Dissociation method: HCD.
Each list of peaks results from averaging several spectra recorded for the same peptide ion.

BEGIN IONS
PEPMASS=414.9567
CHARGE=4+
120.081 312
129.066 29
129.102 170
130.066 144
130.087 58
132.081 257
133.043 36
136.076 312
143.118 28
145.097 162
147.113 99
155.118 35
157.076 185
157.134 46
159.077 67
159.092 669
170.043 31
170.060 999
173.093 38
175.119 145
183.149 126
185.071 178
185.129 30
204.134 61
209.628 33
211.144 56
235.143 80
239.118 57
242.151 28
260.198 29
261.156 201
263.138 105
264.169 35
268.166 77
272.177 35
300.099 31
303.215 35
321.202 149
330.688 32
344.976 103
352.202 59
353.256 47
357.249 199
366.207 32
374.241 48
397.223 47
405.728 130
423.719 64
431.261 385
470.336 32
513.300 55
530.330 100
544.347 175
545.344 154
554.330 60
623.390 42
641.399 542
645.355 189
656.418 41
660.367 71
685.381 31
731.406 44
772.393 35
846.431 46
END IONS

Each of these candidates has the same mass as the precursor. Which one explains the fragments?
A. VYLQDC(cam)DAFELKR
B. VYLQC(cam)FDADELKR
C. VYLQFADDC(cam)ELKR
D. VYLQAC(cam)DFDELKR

VYLQC(cam)FDADELKR, candidate B.

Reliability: high, 99%
Ion assignments:
120.081: immonium F
133.043: immonium C(cam)
136.076: immonium Y
175.119: y1
235.143: a2
263.138: b2
264.169: y4-H2O++
303.215: y2
330.688: y5++
366.207: y6++
423.719: y7++
545.344: y4
660.367: y5
731.406: y6
846.431: y7